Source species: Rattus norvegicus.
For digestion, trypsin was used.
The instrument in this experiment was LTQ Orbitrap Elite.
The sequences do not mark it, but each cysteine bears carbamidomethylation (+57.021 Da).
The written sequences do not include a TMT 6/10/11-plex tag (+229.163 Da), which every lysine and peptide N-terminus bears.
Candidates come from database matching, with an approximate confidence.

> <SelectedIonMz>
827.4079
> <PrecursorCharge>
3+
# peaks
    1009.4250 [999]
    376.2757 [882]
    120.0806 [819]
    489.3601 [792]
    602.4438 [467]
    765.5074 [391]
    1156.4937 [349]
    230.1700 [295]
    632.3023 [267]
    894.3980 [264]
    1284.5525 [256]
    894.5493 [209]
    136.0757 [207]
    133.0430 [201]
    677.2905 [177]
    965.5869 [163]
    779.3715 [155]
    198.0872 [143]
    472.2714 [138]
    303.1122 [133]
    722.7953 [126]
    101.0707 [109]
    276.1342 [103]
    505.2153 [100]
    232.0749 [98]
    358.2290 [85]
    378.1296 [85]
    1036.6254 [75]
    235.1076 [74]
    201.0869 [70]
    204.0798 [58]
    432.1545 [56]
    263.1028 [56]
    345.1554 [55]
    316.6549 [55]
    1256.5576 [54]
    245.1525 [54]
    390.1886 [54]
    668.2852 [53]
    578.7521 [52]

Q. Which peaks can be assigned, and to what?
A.
  376.2757 y_1
  489.3601 y_2
  602.4438 y_3
  765.5074 y_4
  894.5493 y_5
  965.5869 y_6
  1036.6254 y_7
  358.2290 b_1
  472.2714 b_2
  632.3023 b_3
  779.3715 b_4
  894.3980 b_5
  1009.4250 b_6
  1156.4937 b_7
  1284.5525 b_8
  1256.5576 a_8
  201.0869 int AE
  204.0798 int CA-CO
  232.0749 int CA
  235.1076 int FD-CO
  263.1028 int FD
  276.1342 int FQ
  303.1122 int CAA
  378.1296 int FDD
  432.1545 int CAAE
  101.0707 immonium Q
  120.0806 immonium F
  133.0430 immonium C(cam)
  136.0757 immonium Y
  230.1700 whole tag

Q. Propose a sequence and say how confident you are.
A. QNCFDDFQCAAEYLIK
How sure: almost certain, 99%

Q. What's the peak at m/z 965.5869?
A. At m/z 965.5869: y_6, corresponding to the last 6 residues (AEYLIK), charge 1+.

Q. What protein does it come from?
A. Prolyl endopeptidase (Prep, O70196), residues 524 to 539.

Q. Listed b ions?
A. b1, b2, b3, b4, b5, b6, b7 and b8.